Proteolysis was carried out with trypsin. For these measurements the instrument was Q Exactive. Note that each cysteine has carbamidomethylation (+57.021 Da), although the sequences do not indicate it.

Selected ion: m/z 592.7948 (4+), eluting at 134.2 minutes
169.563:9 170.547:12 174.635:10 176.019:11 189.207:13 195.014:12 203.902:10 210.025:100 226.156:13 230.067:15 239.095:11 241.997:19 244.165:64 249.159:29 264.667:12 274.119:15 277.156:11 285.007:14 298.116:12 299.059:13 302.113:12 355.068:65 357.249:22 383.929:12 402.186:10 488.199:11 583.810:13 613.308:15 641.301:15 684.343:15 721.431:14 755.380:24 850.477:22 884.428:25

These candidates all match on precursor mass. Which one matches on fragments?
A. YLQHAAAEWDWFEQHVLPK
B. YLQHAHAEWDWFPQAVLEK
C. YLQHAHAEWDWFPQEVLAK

A, sequence YLQHAAAEWDWFEQHVLPK. The matched b and y ions number 9 for A, 2 for B and 2 for C.

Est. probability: 99%
Fragment ions:
- 244.17: y2
- 249.16: a2
- 884.43: b8
- 755.38: b7
- 850.48: y7
- 357.25: y3
- 684.34: b6
- 613.31: b5
- 721.43: y6
- 226.16: y2-18
- 583.81: y9-17^2
- 277.16: b2